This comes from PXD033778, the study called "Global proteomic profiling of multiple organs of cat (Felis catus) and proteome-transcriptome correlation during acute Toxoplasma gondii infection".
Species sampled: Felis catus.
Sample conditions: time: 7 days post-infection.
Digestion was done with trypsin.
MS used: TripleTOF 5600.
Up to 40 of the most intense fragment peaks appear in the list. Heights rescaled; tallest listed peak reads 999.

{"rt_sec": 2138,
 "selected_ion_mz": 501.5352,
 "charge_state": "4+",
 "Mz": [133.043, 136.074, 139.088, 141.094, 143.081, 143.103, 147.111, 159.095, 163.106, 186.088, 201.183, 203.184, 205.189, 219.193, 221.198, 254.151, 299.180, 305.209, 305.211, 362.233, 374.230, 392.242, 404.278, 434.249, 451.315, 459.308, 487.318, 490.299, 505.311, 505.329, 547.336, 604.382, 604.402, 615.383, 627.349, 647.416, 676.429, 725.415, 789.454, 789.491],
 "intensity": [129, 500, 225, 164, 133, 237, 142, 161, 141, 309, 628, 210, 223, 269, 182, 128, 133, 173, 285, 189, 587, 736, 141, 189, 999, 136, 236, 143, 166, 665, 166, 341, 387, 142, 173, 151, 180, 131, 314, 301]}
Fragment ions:
mz,ion
451.315,y1
392.242,b1
505.329,b2
136.074,imm. Y
604.402,b3
789.491,b5
305.211,cleaved tag
487.318,b2-H2O
299.180,y2-NH3²⁺
133.043,imm. C(cam)
ID: (itraq8)-SLVANLAAANC(cam)YK(itraq8)
ID confidence: 0.90
Molecular formula: C74[13C]14H147N23[15N]2O25S
Calculated monoisotopic mass: 2002.1131 Da
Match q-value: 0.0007
Protein: Adenosine kinase (ADK, A0ABI8A0C3)
Protein positions: 179-191
Protein's organism: Felis catus
Neutral mass: 2002.112 Da
Residues whose order the peaks leave open: A4-N5, L6-Y12